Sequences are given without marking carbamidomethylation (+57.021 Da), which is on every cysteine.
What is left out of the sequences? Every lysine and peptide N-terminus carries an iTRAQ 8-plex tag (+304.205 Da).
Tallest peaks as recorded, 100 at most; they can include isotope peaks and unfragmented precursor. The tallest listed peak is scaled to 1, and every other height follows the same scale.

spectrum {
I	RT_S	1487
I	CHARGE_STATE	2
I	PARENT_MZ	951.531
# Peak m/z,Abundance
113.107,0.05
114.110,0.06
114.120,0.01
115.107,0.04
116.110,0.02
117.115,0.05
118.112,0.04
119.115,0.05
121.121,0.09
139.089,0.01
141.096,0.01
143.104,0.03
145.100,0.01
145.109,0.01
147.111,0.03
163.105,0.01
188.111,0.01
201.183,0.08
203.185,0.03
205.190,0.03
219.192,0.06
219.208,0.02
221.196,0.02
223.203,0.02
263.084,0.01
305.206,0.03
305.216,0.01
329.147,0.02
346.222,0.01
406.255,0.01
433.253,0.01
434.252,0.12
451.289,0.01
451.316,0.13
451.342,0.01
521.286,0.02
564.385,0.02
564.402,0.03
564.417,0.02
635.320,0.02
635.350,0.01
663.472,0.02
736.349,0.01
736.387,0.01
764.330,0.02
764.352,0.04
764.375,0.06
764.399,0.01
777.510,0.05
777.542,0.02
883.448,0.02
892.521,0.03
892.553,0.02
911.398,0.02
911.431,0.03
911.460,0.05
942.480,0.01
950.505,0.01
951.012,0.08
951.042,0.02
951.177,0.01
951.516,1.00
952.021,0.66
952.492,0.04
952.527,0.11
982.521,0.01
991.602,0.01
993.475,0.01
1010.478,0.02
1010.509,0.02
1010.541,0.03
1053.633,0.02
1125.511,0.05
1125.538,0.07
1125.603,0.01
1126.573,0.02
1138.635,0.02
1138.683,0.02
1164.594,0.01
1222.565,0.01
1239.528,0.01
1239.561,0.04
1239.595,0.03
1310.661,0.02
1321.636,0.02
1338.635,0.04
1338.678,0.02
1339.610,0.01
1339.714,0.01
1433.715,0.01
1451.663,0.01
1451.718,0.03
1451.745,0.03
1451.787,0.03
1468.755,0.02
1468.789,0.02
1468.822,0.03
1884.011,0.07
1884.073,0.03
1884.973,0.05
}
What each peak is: 451.316 -> y1, 564.402 -> y2, 663.472 -> y3, 777.510 -> y4, 892.553 -> y5, 991.602 -> y6, 1138.683 -> y7, 1468.789 -> y10, 434.252 -> b1, 521.286 -> b2, 635.320 -> b3, 764.375 -> b4, 911.431 -> b5, 1010.509 -> b6, 1125.538 -> b7, 1239.595 -> b8, 1338.635 -> b9, 1451.745 -> b10, 1451.787 -> y10-NH3, 993.475 -> b6-NH3, 1222.565 -> b8-NH3, 1321.636 -> b9-NH3, 1433.715 -> b10-H2O, 406.255 -> a1, 883.448 -> a5, 329.147 -> VDN internal, 113.107 -> tag reporter, 114.110 -> tag reporter, 114.120 -> tag reporter, 115.107 -> tag reporter, 116.110 -> tag reporter, 117.115 -> tag reporter, 118.112 -> tag reporter, 119.115 -> tag reporter, 121.121 -> tag reporter
ID: ESNEFVDNVLK [99%]
PTMs: only the fixed ones
Chemical formula: C70[13C]14H136N20[15N]2O27
Calculated mass: 1901.0356 Da
Matched intensity: 28%
Bond coverage: 10 of 10
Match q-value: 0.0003
Observed mass: 1901.047 Da
Residues whose order the peaks leave open: none

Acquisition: The sample analysed here came from Arachis hypogaea. Sample details: run type: fraction series; material: shell; extract: high-pH reversed-phase peptide fraction; itraq channels: mixed treatment conditions. Proteins were cut into peptides with trypsin. Measurements were performed with TripleTOF 5600 as the instrument.